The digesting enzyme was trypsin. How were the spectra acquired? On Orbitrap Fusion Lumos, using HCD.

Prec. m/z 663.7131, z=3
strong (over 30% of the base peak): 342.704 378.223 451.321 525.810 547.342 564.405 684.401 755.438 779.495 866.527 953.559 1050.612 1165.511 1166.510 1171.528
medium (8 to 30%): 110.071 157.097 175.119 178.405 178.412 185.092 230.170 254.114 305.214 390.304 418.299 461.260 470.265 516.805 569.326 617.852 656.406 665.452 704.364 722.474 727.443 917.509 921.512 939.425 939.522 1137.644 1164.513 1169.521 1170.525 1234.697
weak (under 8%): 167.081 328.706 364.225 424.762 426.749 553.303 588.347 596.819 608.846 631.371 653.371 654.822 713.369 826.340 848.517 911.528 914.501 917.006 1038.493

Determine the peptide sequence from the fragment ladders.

The precursor at m/z 663.7131 with charge 3+ has a neutral mass of 1988.117 Da.

Beginning at water plus a proton (19.018), read the y ions from the C-terminus:
y1 451.321: +432.303 = K(+304.21)
y2 564.405: +113.084 = L/I
y3 665.452: +101.047 = T
y4 722.474: +57.022 = G
y5 779.495: +57.021 = G
y6 866.527: +87.032 = S
y7 953.559: +87.032 = S
y8 1050.612: +97.053 = P
y9 1137.644: +87.032 = S
y10 1234.697: +97.053 = P
The last y ion falls 754.43 short of MH+, which corresponds to an unread stretch

b series (read from the N-terminus; start 1.007, a proton):
b1 418.299: +417.292 = L/I with the terminal +304.21
b2 547.342: +129.043 = E
b3 684.401: +137.059 = H
b4 755.438: +71.037 = A
b6 939.522: +184.084 = a gap that could be P + S

[TMTpro]-IEHAPSPSSGGTLK[TMTpro] matches; calculated mass 1988.119 Da. The steps do not tell L from I, so the letters chosen there are not shown by the ladders.

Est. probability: 0.99
Peak annotations: 342.704 -> b3++, 755.438 -> b4, 684.401 -> b3, 547.342 -> b2, 451.321 -> y1, 525.810 -> y8++, 378.223 -> b4++, 1050.612 -> y8, 779.495 -> y5, 564.405 -> y2, 866.527 -> y6, 953.559 -> y7, 1234.697 -> y10, 470.265 -> b6++, 418.299 -> b1, 461.260 -> b6-H2O++, 110.071 -> imm. H, 617.852 -> y10++, 656.406 -> a3, 722.474 -> y4, 1137.644 -> y9, 665.452 -> y3, 727.443 -> a4, 939.522 -> b6, 185.092 -> internal PS, 157.097 -> internal PS-CO, 516.805 -> y8-H2O++, 569.326 -> y9++, 305.214 -> cleaved tag, 921.512 -> b6-H2O, 704.364 -> b12-H2O++, 390.304 -> a1, 426.749 -> b5++, 911.528 -> a6, 167.081 -> internal PS-H2O, 553.303 -> b8-H2O++, 848.517 -> y6-H2O, 596.819 -> b9-H2O++, 653.371 -> y11++, 713.369 -> b12++, 608.846 -> y10-H2O++, 424.762 -> y6-H2O++